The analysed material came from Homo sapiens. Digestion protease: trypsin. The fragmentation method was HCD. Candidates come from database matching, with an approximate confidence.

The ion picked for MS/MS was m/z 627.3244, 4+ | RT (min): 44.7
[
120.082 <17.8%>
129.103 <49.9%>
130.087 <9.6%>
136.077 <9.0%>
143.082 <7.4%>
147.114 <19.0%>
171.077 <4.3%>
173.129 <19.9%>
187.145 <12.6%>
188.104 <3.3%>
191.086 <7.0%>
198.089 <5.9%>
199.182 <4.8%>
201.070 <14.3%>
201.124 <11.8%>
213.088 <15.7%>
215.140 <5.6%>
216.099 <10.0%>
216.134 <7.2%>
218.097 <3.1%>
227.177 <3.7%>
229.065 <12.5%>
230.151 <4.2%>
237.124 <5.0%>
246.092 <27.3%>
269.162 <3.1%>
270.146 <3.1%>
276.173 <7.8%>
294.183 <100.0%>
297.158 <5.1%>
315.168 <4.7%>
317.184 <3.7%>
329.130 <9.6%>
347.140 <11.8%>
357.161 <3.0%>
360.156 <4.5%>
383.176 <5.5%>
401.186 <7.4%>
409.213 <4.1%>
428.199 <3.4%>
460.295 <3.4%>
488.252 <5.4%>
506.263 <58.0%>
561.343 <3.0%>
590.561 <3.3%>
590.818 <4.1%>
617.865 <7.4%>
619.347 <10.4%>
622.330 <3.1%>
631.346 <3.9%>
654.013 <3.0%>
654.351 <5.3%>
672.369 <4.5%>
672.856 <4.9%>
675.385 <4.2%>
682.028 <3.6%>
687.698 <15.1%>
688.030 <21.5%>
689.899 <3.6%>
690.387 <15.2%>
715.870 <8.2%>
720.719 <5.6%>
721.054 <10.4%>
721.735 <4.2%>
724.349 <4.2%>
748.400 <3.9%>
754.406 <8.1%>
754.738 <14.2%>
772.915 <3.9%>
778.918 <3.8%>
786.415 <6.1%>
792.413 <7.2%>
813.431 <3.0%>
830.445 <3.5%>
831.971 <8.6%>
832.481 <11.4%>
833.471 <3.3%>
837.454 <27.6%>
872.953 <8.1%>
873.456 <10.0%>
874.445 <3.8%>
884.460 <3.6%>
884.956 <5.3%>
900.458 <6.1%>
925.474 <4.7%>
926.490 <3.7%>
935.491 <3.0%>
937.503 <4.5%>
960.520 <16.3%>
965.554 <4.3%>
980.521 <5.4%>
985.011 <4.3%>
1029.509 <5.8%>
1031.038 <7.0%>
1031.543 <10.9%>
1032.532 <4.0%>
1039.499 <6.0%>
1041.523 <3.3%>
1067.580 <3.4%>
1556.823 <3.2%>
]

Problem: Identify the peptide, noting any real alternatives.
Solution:
1. MNTVTSKSNLSYNTKFAIPDFK (very high)

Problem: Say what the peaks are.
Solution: 120.082 (Imm-F), 129.103 (y1-H2O), 130.087 (y1-NH3), 136.077 (Imm-Y), 147.114 (y1), 173.129 (int. TV-CO), 188.104 (int. NT-CO), 198.089 (int. NT-H2O), 201.124 (int. TV), 213.088 (int. PD), 216.099 (int. NT), 216.134 (int. SK), 218.097 (a2), 229.065 (b2-NH3), 230.151 (int. TK), 246.092 (b2), 276.173 (y2-H2O), 294.183 (y2), 297.158 (int. NTV-H2O), 315.168 (int. NTV), 317.184 (int. TSK), 329.130 (b3-H2O), 347.140 (b3), 360.156 (int. PDF), 409.213 (y3), 428.199 (b4-H2O), 460.295 (int. KFAI), 488.252 (y4-H2O), 506.263 (y4), 590.818 (y10^2+), 619.347 (y5), 654.013 (y17^3+), 654.351 (y17^3+ iso1), 672.369 (y6-H2O), 687.698 (y18^3+), 688.030 (y18^3+ iso1), 690.387 (y6), 715.870 (y12^2+), 720.719 (y19^3+), 721.054 (y19^3+ iso1), 754.406 (y20^3+), 754.738 (y20^3+ iso1), 792.413 (y21^3+), 837.454 (y7), 872.953 (y15^2+), 873.456 (y15^2+ iso1), 965.554 (y8), 980.521 (y17^2+), 1031.038 (y18^2+), 1031.543 (y18^2+ iso1)

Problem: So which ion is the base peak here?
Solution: Peak at m/z 294.183, assigned y2: the last 2 residues (FK), charge 1+.